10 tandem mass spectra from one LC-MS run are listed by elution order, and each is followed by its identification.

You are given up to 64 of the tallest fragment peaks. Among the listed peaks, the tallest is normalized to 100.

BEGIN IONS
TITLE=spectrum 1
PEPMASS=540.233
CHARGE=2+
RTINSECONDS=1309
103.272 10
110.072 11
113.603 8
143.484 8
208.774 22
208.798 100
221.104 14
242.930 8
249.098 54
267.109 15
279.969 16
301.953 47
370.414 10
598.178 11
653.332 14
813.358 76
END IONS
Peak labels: {"imm H": 110.07, "b2-H2O": 249.10, "b2": 267.11, "y5": 653.33, "y6": 813.36}
Best candidate: EHC[Carbamidomethyl]EYVSR
P(correct): 90%

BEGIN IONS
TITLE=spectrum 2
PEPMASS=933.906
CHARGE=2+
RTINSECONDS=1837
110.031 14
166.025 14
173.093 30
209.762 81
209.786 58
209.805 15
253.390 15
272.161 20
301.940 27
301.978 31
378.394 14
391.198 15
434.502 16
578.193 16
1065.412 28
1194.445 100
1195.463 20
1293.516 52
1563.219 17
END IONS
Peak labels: {"b2": 173.09, "b3": 272.16, "y3": 391.20, "y9": 1065.41, "y10": 1194.45, "y11": 1293.52}
Best candidate: TAVSSQVESDNDDQSER
P(correct): 90%

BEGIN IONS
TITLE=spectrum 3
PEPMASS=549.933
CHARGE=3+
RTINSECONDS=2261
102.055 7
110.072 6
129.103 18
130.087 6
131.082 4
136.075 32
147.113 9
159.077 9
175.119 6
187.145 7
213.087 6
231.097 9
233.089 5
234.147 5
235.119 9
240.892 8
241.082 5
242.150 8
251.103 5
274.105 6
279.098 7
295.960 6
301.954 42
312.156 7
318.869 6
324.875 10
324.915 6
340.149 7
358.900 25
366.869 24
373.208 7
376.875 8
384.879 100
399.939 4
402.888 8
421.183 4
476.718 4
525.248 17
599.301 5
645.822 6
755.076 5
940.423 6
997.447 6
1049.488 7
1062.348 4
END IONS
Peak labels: {"a1": 102.06, "imm H": 110.07, "y1-H2O": 129.10, "y1-NH3": 130.09, "y1": 147.11, "a2": 231.10, "b2-H2O": 241.08, "b3-H2O": 340.15, "y3": 373.21, "y8++": 476.72, "b9++": 525.25, "b5": 599.30, "y11++": 645.82, "b9": 1049.49}
Best candidate: EEVLQPHESPEPEK
P(correct): 90%

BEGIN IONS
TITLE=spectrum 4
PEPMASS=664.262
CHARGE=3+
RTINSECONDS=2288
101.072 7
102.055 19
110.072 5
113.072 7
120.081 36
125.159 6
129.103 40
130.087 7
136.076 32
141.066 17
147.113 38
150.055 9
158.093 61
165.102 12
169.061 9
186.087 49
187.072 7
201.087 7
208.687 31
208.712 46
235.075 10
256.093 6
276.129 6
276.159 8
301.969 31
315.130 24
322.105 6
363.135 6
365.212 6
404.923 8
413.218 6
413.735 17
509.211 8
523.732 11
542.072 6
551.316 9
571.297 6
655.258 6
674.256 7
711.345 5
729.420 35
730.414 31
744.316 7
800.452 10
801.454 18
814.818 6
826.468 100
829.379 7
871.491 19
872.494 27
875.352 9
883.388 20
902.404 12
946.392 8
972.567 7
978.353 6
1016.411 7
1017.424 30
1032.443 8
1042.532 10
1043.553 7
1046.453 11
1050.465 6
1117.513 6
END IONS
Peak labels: {"imm Q": 101.07, "imm E": 102.06, "imm H": 110.07, "y1-H2O": 129.10, "y1-NH3": 130.09, "imm Y": 136.08, "y1": 147.11, "b2": 235.08, "y2": 276.16, "b3": 363.14, "y10++": 523.73, "y7": 711.35, "y14++": 814.82, "y9": 883.39, "y10": 1046.45}
Best candidate: M[Oxidation]SQC[Carbamidomethyl]MYQYGDGHGSPEK
P(correct): 85%
Alternatives: something else 15%

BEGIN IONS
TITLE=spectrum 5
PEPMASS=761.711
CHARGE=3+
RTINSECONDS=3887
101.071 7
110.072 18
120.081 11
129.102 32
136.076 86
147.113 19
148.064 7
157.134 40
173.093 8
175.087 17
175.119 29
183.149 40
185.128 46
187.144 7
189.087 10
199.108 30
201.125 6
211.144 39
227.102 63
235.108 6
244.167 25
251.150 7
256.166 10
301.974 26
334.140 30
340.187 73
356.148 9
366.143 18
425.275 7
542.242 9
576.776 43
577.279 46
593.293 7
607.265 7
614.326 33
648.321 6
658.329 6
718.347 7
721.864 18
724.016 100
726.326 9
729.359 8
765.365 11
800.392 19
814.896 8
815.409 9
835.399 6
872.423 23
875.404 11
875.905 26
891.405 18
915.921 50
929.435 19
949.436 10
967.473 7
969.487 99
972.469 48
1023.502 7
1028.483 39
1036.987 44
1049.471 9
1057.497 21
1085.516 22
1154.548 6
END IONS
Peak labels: {"imm Q": 101.07, "imm Y": 136.08, "y1": 175.12, "a2": 183.15, "internal PE-CO": 199.11, "internal LS": 201.13, "b2": 211.14, "internal PE": 227.10, "b3": 340.19, "internal PELSD": 542.24, "y9++": 593.29, "y4": 614.33, "y11++": 721.86, "y18+++": 724.02, "y5": 729.36, "y6": 800.39, "y13++": 814.90, "b15++": 835.40, "y14++": 872.42, "y15++": 915.92, "y7": 929.44, "b9": 969.49, "y16++": 972.47, "y17-NH3++": 1028.48, "y17++": 1036.99, "y8": 1057.50, "y18++": 1085.52}
Best candidate: LPELSDADKEKQEADYIYR
P(correct): 99%

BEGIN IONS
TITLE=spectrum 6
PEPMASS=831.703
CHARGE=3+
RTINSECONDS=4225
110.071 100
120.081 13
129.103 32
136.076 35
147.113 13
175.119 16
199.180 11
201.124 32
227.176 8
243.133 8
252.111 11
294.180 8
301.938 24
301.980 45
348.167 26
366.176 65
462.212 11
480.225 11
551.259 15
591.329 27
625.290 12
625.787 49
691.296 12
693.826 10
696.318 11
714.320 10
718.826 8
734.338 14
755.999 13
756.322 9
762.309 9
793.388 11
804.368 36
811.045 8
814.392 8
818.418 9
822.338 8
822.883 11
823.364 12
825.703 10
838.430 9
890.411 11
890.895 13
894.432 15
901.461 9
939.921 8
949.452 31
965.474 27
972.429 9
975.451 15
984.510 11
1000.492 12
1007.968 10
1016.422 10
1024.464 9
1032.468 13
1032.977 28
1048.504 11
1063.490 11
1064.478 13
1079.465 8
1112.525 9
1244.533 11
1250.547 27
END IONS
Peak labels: {"imm H": 110.07, "imm F": 120.08, "imm Y": 136.08, "y1": 175.12, "a2": 201.12, "internal HN": 252.11, "b3-H2O": 348.17, "b3": 366.18, "b4-H2O": 462.21, "b4": 480.23, "b5": 551.26, "y5": 591.33, "y11++": 625.29, "b11++": 691.30, "b6-H2O": 696.32, "b6": 714.32, "y7": 793.39, "prec-H2O+++": 825.70, "y15++": 890.41, "y8": 894.43, "y9": 965.47, "y18-CH4SO++": 1032.47, "y18-CH4SO++ isotope": 1032.98, "y10-CH4SO": 1048.50, "y18++": 1064.48, "b9-H2O": 1079.47, "y10": 1112.53, "b10": 1244.53}
Best candidate: EVHNAYGYYFHM[Oxidation]ATSDGLVM[Oxidation]R
P(correct): 99%

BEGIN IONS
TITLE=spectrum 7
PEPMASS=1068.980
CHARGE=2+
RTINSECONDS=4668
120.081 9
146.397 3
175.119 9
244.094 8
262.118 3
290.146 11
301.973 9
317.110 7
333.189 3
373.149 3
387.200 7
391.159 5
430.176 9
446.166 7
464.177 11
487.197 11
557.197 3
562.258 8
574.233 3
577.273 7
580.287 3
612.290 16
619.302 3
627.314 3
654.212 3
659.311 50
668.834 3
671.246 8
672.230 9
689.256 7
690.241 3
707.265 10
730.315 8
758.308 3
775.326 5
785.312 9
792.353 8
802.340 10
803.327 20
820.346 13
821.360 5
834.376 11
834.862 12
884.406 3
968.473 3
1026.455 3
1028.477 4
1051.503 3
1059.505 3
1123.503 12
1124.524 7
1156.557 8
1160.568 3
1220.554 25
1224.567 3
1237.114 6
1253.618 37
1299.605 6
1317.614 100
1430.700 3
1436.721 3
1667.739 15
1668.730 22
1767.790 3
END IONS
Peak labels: {"imm F": 120.08, "y1": 175.12, "b2": 244.09, "internal NF": 262.12, "y2": 290.15, "internal GGSD": 317.11, "b3-H2O": 373.15, "b3": 391.16, "b4-H2O": 430.18, "b5-H2O": 487.20, "y9++": 562.26, "y5": 619.30, "y11-CH4SO++": 627.31, "y11++": 659.31, "b7-H2O": 689.26, "b7-NH3": 690.24, "b7": 707.27, "a8": 792.35, "b8-H2O": 802.34, "b8-NH3": 803.33, "b8": 820.35, "y8": 1026.46, "y9-CH4SO": 1059.51, "y9": 1123.50, "y10-CH4SO": 1156.56, "y10": 1220.55, "y11-CH4SO": 1253.62, "y11-H2O": 1299.61, "y11": 1317.61, "y12": 1430.70}
Best candidate: ENFGGSDLPPPPM[Oxidation]YTLDDR
P(correct): 99%

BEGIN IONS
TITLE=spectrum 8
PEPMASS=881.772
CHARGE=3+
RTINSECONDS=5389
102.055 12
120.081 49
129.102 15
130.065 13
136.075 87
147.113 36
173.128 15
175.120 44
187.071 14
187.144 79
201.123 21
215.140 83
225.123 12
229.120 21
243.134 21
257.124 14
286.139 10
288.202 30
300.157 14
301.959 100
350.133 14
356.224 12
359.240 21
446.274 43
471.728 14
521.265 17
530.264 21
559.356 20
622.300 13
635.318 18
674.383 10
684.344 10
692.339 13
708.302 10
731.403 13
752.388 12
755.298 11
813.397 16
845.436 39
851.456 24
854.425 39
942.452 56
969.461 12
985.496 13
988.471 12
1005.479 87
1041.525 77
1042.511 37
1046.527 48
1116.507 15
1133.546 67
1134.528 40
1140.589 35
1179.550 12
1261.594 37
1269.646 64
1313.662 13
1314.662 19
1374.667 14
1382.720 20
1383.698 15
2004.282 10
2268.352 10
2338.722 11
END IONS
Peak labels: {"imm E": 102.06, "internal LS-CO": 173.13, "y1": 175.12, "internal GE": 187.07, "internal LS": 201.12, "internal EL-CO": 215.14, "internal EL-H2O": 225.12, "internal EV": 229.12, "internal EL": 243.13, "internal QQ": 257.12, "internal GDL": 286.14, "y2": 288.20, "internal GEL": 300.16, "y3": 359.24, "y4": 446.27, "b8++": 471.73, "b9++": 521.27, "y5": 559.36, "y11-H2O++": 622.30, "b11++": 635.32, "y6": 674.38, "y7": 731.40, "b7": 813.40, "y8": 845.44, "b8": 942.45, "y9-NH3": 988.47, "y9": 1005.48, "b9": 1041.53, "y10-NH3": 1116.51, "y10": 1133.55, "b20-NH3++": 1134.53, "b10": 1140.59, "y11": 1261.59, "b11": 1269.65, "y12": 1374.67, "b12": 1382.72}
Best candidate: IRGELEDEVVELQQC[Carbamidomethyl]NGDLSALR
P(correct): 99%

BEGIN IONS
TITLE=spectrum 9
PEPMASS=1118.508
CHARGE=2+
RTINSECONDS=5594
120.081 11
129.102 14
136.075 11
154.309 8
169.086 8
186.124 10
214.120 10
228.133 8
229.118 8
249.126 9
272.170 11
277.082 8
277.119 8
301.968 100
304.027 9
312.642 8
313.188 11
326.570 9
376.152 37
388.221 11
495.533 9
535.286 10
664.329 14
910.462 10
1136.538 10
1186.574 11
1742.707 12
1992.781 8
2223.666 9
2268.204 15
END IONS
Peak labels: {"imm F": 120.08, "y1-H2O": 129.10, "b2": 229.12, "b3": 376.15, "y4": 388.22, "y5": 535.29, "y6": 664.33, "y8": 910.46, "y10": 1186.57}
Best candidate: VEM[Oxidation]INDGM[Oxidation]QEFFVEFSGPK
P(correct): 90%

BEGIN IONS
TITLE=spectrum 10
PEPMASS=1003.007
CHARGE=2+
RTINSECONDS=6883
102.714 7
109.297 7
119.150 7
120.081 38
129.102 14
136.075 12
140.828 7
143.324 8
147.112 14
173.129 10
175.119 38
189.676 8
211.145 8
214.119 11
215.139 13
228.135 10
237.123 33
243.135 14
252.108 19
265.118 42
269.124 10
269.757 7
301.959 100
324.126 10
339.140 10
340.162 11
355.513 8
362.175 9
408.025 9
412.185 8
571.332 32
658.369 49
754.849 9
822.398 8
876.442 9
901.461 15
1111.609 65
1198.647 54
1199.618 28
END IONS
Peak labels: {"imm Y": 136.08, "y1": 175.12, "internal PL": 211.15, "a2": 237.12, "b2": 265.12, "y4": 571.33, "y5": 658.37, "y7": 901.46, "y9": 1111.61, "y10": 1198.65}
Best candidate: TYIDNSISPLGWSPWLR
P(correct): 90%

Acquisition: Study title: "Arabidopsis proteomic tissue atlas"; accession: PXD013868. The sample is from Arabidopsis thaliana. Atlas of the proteome and phosphoproteome of 30 tissues of Arabidopsis thaliana Col-0, with protein complex profiling by size-exclusion chromatography in leaf, flower and root, and a seed protein chase experiment with cycloheximide or MG132 over 8 to 24 h. Each sample was deeply fractionated offline, so runs are fractions of samples. Tissues homogenized, trypsin digested; full proteome fractionated by hydrophilic strong anion exchange (24 fractions), phosphopeptides IMAC-enriched and basic RP fractionated; native SEC (Superose 6, 80 fractions); DDA on Q Exactive HF. Experimental condition: strain: Columbia-0; genotype: wild type. Digestion of the proteins employed trypsin. Instrument: Q Exactive HF; fragmentation: HCD.